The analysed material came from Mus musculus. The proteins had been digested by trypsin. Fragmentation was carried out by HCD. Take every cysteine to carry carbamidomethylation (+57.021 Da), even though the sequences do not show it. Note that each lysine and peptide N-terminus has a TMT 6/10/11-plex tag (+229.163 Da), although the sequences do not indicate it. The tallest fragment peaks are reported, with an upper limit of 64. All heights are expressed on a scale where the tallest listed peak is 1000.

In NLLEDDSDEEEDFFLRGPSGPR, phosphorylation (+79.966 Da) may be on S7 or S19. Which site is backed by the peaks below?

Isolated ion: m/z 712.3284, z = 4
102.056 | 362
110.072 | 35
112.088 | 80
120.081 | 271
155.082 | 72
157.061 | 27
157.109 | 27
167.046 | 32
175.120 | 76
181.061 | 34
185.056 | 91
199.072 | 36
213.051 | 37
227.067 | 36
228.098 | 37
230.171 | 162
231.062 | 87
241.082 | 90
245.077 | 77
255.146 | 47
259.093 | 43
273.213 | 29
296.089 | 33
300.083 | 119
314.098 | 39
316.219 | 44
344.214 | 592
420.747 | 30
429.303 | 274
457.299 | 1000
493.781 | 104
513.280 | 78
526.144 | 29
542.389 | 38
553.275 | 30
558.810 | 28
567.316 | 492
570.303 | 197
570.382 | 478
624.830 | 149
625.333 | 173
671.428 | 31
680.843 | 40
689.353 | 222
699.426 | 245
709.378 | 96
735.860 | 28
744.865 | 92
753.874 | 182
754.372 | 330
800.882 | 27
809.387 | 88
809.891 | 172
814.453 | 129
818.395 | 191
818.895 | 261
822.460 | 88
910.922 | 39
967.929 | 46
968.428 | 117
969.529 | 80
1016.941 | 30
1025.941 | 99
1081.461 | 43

There is a fit between y10++ at 567.316, y6 at 570.303 and y12++ at 689.353 and S7, and none between y10++ at 567.316, y6 at 570.303 and y12++ at 689.353 and S19. So it is S7: NLLEDDS(ph)DEEEDFFLRGPSGPR.

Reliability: almost certain
Ion assignments: 175.120 [y1] | 513.280 [y5] | 570.303 [y6] | 493.781 [y9++] | 567.316 [y10++] | 624.830 [y11++] | 689.353 [y12++] | 753.874 [y13++] | 818.395 [y14++] | 344.214 [b1] | 457.299 [b2] | 570.382 [b3] | 699.426 [b4] | 814.453 [b5] | 157.109 [y1-H2O] | 255.146 [y2-NH3] | 553.275 [y6-NH3] | 709.378 [y7-NH3] | 822.460 [y8-NH3] | 969.529 [y9-NH3] | 680.843 [y12-NH3++] | 744.865 [y13-H2O++] | 809.387 [y14-H2O++] | 967.929 [y17-H3PO4++] | 316.219 [a1] | 429.303 [a2] | 542.389 [a3] | 671.428 [a4] | 155.082 [internal GP] | 227.067 [internal ED-H2O] | 231.062 [internal DD] | 241.082 [internal EE-H2O] | 245.077 [internal ED] | 259.093 [internal EE] | 102.056 [immonium E] | 112.088 [immonium R-NH3] | 120.081 [immonium F] | 230.171 [tag ion] | 625.333 [y11++ M+1] | 754.372 [y13++ M+1] | 818.895 [y14++ M+1]